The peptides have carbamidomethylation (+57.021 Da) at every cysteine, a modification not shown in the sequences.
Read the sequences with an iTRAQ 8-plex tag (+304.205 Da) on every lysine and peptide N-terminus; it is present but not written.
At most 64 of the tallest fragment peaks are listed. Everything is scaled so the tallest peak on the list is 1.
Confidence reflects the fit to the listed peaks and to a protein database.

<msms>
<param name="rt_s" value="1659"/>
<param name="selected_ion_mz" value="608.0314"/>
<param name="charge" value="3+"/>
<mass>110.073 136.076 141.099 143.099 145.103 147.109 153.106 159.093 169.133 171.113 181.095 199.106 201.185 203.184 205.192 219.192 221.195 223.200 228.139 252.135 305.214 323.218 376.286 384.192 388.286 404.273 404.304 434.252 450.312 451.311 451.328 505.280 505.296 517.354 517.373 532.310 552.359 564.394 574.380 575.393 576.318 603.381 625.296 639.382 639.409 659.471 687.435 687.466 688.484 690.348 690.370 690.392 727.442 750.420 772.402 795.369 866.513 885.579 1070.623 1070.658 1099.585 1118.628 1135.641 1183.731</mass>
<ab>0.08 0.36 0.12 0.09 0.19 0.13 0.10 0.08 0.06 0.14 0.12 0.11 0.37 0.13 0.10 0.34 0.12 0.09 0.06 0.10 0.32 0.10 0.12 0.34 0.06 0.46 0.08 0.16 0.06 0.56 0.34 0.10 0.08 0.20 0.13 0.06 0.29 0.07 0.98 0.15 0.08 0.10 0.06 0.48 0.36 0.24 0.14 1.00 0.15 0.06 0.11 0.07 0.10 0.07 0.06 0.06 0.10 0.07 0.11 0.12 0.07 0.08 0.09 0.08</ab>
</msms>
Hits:
1. VLGIPTANLSTK (confidence 0.99)
Calculated mass: 1821.1185 Da; Error: -25.3 ppm; Share of listed intensity explained: 45%; Bonds covered: 10 of 11; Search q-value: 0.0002; Observed mass: 1821.072 Da
Annotation:
305.214 intact tag
376.286 a1
404.273 b1
451.311 y1
517.373 b2
552.359 y2
574.380 b3
575.393 b3 13C
639.409 y3
659.471 a4
687.466 b4
866.513 y5
885.579 b6
1070.658 b8
1118.628 y8-NH3
1135.641 y8
1183.731 b9

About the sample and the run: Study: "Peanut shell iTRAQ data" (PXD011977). The sample originates from Arachis hypogaea. Sample details: run type: fraction series; material: shell; extract: high-pH reversed-phase peptide fraction; itraq channels: mixed treatment conditions. For digestion, trypsin was used. The measurements were made on TripleTOF 5600.